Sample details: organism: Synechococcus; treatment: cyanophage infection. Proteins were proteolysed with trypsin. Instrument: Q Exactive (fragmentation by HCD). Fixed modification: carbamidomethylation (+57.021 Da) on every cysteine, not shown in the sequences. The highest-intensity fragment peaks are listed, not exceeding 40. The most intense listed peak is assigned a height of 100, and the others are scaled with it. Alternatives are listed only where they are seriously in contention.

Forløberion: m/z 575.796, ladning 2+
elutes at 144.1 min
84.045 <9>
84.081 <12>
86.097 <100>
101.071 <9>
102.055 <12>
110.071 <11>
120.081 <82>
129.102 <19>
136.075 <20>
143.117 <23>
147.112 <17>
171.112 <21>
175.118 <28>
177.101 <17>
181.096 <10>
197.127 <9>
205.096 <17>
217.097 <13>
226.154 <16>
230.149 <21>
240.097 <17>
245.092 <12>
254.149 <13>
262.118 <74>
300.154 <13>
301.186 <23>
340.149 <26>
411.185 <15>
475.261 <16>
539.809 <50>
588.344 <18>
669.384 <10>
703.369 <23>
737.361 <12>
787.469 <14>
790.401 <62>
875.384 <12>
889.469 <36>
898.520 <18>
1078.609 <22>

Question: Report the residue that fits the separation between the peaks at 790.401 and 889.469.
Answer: The gap equals 99.068 and corresponds to valine (V), which has a residue mass of 99.068.

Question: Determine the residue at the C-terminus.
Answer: R, arginine.

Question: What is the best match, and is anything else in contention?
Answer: FNVSDLAQTR [very high]

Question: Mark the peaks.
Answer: 84.045 [imm Q-NH3], 86.097 [imm L/I], 101.071 [imm Q], 120.081 [imm F], 175.118 [y1], 245.092 [b2-NH3], 262.118 [b2], 300.154 [int. DLA], 475.261 [y4], 588.344 [y5], 703.369 [y6], 790.401 [y7], 889.469 [y8]

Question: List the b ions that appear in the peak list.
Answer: b2.

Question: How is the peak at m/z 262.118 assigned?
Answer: The annotation at m/z 262.118 is b2, which stands for the first 2 residues (FN), charge 1+.

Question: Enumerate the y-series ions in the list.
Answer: y1, y4, y5, y6, y7 and y8.

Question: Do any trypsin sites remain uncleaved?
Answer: None present.